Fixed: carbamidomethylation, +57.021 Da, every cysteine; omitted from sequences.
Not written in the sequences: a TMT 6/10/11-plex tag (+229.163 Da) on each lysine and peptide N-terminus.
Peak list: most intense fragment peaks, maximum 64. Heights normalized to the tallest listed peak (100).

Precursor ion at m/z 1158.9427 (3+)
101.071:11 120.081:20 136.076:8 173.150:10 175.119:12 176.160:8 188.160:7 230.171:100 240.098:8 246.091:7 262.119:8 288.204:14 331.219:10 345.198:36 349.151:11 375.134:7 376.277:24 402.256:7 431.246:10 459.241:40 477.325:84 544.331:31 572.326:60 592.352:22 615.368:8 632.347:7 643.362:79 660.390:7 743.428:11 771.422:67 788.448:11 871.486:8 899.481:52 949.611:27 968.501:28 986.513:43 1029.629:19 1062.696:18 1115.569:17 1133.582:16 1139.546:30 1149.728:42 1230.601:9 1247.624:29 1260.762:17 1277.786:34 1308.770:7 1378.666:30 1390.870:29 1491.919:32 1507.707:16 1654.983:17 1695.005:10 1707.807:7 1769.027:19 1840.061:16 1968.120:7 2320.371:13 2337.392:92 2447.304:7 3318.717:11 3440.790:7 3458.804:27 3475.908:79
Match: DNLAQQSFNMEQANYTIQSLKDTK
Posterior probability: 0.99
PTMs: only the fixed ones | Error: -0.2 ppm | Intensity explained: 74% | Bonds covered: 23 of 23 | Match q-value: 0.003 | Protein match: Charged multivesicular body protein 5 (CHMP5, Q9NZZ3) | Protein's organism: Homo sapiens | Neutral mass: 3473.806 Da | Order not fixed by the main ion series: none
Explained peaks: 376.277 (y1), 477.325 (y2), 592.352 (y3), 949.611 (y4), 1062.696 (y5), 1149.728 (y6), 1277.786 (y7), 1390.870 (y8), 1491.919 (y9), 1654.983 (y10), 1769.027 (y11), 1840.061 (y12), 1968.120 (y13), 345.198 (b1), 459.241 (b2), 572.326 (b3), 643.362 (b4), 771.422 (b5), 899.481 (b6), 986.513 (b7), 1133.582 (b8), 1247.624 (b9), 1378.666 (b10), 1507.707 (b11), 1260.762 (y7-NH3), 968.501 (b7-H2O), 1115.569 (b8-H2O), 1230.601 (b9-NH3), 431.246 (a2), 544.331 (a3), 615.368 (a4), 743.428 (a5), 871.486 (a6), 246.091 (int(NM)), 262.119 (int(FN)), 349.151 (int(SFN)), 375.134 (int(NME)), 101.071 (immonium Q), 120.081 (immonium F), 136.076 (immonium Y), 230.171 (cleaved tag)

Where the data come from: Sample from Homo sapiens. Recorded for this sample: strain: iPSC line with NKX2-1 GFP and SFTPC tdTomato reporters; material: iPSC-derived alveolar epithelial type 2 cells; genotype: doxycycline-inducible KRAS G12D in AAVS1; extract: whole proteome; tmt mix: doxycycline vs vehicle. Cleavage enzyme: trypsin. MS instrument: Q Exactive HF-X. Fragment peaks have been charge-reduced to 1+ wherever their charge could be determined.